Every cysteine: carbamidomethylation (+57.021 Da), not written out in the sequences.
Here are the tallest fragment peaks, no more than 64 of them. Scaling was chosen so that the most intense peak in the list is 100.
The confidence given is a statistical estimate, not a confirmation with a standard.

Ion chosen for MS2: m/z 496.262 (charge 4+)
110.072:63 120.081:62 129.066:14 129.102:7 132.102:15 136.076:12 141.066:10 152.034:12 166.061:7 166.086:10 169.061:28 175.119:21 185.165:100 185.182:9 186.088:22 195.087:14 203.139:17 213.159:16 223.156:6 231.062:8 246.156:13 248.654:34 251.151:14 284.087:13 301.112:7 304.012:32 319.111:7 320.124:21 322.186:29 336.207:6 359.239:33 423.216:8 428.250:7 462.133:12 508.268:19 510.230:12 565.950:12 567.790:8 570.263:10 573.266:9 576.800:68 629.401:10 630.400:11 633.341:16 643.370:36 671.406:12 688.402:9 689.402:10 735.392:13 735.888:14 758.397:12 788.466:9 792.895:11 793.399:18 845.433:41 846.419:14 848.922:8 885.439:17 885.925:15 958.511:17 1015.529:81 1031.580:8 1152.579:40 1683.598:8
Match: IVGQDGFIHGLSDFHLAR (99%)
Mods: none
Organism: Helicobacter cinaedi
Precursor neutral mass: 1981.019 Da
Order taken from the database: I1-V2, G3-Q4, G6-F7
Fragment assignments: 185.165 = a2, 1015.529 = y9, 576.800 = y10(2+), 110.072 = imm(H), 120.081 = imm(F), 845.433 = y7, 1152.579 = y10, 643.370 = y5, 248.654 = y4(2+), 359.239 = y3, 322.186 = y5(2+), 186.088 = int(GQ), 175.119 = y1, 320.124 = int(DGF), 508.268 = y9(2+), 793.399 = y14(2+) 13C, 958.511 = y8, 885.439 = y16(2+), 213.159 = b2, 633.341 = y11(2+), 195.087 = int(HG), 735.888 = y13(2+) 13C, 251.151 = int(IH), 735.392 = y13(2+), 246.156 = y2, 758.397 = y6, 792.895 = y14(2+), 423.216 = y7(2+), 567.790 = y10-18(2+), 301.112 = int(GQD), 223.156 = int(IH-28)

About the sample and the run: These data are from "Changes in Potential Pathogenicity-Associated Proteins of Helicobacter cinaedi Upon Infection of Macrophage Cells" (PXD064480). Source organism: Helicobacter cinaedi CCUG 18818 = ATCC BAA-847. Sample conditions: strain: ATCC BAA-847. Peptides were produced with trypsin as the protease. For these measurements the instrument was Q Exactive HF.